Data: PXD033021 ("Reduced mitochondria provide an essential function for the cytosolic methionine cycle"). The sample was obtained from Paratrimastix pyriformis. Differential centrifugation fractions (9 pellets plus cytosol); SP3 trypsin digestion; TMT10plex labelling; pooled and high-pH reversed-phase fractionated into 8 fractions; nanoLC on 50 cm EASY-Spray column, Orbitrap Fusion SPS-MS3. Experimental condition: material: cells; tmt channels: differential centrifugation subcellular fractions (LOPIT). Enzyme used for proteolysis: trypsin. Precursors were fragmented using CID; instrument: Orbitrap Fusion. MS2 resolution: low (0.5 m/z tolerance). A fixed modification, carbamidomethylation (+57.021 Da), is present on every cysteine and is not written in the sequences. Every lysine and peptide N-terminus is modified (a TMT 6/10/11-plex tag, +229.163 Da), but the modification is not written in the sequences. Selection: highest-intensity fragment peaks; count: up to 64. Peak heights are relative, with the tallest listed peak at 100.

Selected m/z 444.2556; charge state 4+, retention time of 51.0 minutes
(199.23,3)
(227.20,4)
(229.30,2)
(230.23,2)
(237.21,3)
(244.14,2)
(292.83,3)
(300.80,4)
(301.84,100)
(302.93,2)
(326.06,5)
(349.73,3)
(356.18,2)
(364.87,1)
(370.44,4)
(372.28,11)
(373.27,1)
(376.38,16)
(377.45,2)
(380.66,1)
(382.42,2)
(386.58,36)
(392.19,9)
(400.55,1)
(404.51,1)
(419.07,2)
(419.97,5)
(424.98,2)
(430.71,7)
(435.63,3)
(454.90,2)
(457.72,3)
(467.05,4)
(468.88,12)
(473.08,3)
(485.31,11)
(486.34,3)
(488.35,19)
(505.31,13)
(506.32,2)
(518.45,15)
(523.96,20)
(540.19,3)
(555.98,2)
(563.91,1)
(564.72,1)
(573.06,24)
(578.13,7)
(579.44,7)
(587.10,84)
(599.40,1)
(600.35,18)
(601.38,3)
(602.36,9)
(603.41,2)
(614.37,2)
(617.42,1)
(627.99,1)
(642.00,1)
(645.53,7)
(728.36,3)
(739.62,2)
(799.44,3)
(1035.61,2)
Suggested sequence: AAIDQAHVHPEK
Match probability: 99%
Mods: only the fixed ones
Calculated monoisotopic mass: 1772.9939 Da
Precursor error: -0.3 ppm
Cleavages seen: 10 of 11
Source protein: Ubiquitin-activating enzyme E1 1 (PAPYR_214, A0ABQ8UWM5)
Protein's organism: Paratrimastix pyriformis
Identified fragments: 301.84: y3 2+, 372.28: b2, 373.27: b2 isotope, 376.38: y1, 377.45: y1 isotope, 386.58: y8-H2O 3+ or y8-NH3 3+, 468.88: b7 2+, 485.31: b3, 486.34: b3 isotope, 488.35: y6 2+, 505.31: y2, 506.32: y2 isotope, 518.45: b8 2+, 523.96: y7 2+, 587.10: b9 2+, 600.35: b4, 601.38: b4 isotope, 602.36: y3, 603.41: y3 isotope, 645.53: y9 2+, 728.36: b5, 799.44: b6, 1035.61: b8